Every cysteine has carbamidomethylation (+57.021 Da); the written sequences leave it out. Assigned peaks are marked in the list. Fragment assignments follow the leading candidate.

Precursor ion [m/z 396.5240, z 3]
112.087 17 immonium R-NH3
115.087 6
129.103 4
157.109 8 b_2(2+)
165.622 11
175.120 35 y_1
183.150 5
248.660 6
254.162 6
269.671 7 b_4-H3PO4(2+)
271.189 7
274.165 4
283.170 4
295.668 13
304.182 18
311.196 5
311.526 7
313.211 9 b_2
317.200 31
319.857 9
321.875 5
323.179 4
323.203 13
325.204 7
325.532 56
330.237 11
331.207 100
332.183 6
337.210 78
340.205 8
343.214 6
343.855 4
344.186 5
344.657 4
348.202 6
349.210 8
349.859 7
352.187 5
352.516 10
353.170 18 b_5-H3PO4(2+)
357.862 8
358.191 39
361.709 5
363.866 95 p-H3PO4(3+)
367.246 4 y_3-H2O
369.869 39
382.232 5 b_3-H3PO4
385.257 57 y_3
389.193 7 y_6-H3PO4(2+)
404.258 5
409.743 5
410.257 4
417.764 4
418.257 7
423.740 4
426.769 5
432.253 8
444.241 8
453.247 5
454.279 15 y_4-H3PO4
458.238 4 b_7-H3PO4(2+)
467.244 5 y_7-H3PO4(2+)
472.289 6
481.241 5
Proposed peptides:
- RRS[Phospho]RS[Phospho]PIR (0.99)
Chemical formula: C41H80N20O17P2
Monoisotopic mass: 1186.5486 Da
Error: +1.4 ppm
Explained intensity: 31%
Backbone bonds with an ion: 3 of 7
Neutral mass: 1186.550 Da
Residues whose order the peaks leave open: S3-S5, P6-I7

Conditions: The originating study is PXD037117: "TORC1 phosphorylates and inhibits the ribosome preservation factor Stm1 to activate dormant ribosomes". Species listed for the study: Saccharomyces cerevisiae and Homo sapiens. Recorded for this sample: extract: phosphopeptides (Fe(III)-IMAC enrichment). Mass spectrometer used: Orbitrap Fusion Lumos.